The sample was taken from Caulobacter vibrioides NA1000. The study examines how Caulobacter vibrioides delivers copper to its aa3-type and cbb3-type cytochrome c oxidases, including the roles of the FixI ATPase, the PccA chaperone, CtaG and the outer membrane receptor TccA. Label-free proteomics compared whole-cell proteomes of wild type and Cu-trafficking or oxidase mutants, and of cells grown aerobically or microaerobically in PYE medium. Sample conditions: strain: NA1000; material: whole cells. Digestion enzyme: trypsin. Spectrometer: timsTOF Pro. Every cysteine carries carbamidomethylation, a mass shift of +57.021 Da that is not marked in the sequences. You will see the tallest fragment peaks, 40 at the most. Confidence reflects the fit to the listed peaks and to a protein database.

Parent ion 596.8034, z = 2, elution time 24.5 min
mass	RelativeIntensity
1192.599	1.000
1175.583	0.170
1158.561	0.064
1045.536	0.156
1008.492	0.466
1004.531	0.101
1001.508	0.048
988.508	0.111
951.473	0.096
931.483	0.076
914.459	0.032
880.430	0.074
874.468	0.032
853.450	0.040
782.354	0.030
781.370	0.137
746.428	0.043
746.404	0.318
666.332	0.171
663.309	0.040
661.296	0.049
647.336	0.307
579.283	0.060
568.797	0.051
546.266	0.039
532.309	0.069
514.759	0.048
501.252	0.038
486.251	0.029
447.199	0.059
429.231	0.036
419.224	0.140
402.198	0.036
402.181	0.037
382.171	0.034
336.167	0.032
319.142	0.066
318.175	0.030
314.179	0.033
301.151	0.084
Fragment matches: 318.175 is y3 +NGK; 419.224 is y4 +T; 532.309 is y5 +I; 647.336 is y6 +D; 746.404 is y7 +V; 874.468 is y8 +Q; 931.483 is y9 +G; 988.508 is y10 +G; 1045.536 is y11 +G; 319.142 is b4; 447.199 is b5 +Q; 546.266 is b6 +V; 661.296 is b7 +D; 301.151 is y3-NH3; 402.198 is y4-NH3; 914.459 is y9-NH3; 486.251 is y10-NH3^2; 514.759 is y11-NH3^2; 1192.599 is parent
Candidate: FGGGQVDITNGK, 99%
Modified residues: none
Mass error: +3.2 ppm
Explained intensity: 60%
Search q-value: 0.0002
Protein match: Zn-dependent protease TldD (CCNA_03522, A0A0H3CDI5)
Cleavage: one end was not made by the enzyme